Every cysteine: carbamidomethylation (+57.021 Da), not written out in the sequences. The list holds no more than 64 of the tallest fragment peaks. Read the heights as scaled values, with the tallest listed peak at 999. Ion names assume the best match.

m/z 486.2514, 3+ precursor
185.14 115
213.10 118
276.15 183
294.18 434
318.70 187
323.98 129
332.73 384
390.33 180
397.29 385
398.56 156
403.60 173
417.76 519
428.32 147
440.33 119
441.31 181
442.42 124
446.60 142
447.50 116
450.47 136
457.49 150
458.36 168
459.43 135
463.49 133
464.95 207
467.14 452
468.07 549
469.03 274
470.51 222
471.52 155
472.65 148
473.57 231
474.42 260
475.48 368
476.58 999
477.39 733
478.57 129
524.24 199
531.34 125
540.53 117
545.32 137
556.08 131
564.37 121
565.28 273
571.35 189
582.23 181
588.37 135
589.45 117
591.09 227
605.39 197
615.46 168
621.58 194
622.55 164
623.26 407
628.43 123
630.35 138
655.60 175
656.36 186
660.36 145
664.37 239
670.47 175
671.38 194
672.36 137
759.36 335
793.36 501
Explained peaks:
b8^2+: 417.76
y7: 793.36
b9^2+: 467.14
y5: 623.26
y7^2+: 397.29
b6^2+: 332.73
b5: 565.28
b6: 664.37
y4: 524.24
y2: 276.15
Sequence: GHEQLVGLVM(+15.99)TEK (99%)
Calculated mass: 1455.7392 Da
Precursor mass error: -4.7 ppm
Matched intensity: 24%
Backbone bonds with an ion: 5 of 12
Order not shown by the fragments: G1-L5, G7-L8, M10-T11, E12-K13

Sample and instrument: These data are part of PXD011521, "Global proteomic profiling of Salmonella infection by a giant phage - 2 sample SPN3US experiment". Peptides were generated by digestion with trypsin. Source instrument: LTQ Orbitrap Velos. Low-resolution MS/MS; allow 0.5 m/z on fragment masses.